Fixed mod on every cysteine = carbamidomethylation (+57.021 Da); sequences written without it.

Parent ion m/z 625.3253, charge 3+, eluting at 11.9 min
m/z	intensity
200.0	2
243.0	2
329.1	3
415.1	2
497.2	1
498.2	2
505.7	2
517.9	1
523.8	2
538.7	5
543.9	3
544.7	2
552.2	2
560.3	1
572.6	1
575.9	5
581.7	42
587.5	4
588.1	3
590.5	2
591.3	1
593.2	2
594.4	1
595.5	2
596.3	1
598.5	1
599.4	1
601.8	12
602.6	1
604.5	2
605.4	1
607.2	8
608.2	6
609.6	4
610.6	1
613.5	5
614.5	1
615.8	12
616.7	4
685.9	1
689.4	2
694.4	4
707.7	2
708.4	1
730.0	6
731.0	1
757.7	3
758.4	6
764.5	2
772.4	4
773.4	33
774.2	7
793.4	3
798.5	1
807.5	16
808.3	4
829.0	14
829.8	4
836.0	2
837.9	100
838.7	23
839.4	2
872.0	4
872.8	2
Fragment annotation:
329.1  b3
581.7  b15(3+)
601.8  y15(3+)
615.8  b11-H2O(2+)
694.4  y11(2+)
730.0  y12(2+)
773.4  y13(2+)
807.5  b14(2+)
829.0  y14-H2O(2+)
837.9  y14(2+)
872.0  b15(2+)
Proposed peptides:
* AKESAQRPSHREHVEL [secure]
Molecular formula: C78H128N28O26
Calculated mass: 1872.9555 Da
Explained intensity: 61%
Protein match: Carboxylesterase 1D (Ces1d, Q8VCT4)
Precursor neutral mass: 1872.954 Da
Residues whose order the peaks leave open: Q6-V14

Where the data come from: Source organism: Mus musculus. Recorded for this sample: strain: CD-1; material: seminal vesicle; health: orchidectomized; treatment: vehicle (corn oil); time: 5 days daily injection, 24 h after last dose. For digestion, trypsin was used. Run on LTQ Orbitrap Velos. Low-resolution MS/MS; allow 0.5 m/z on fragment masses.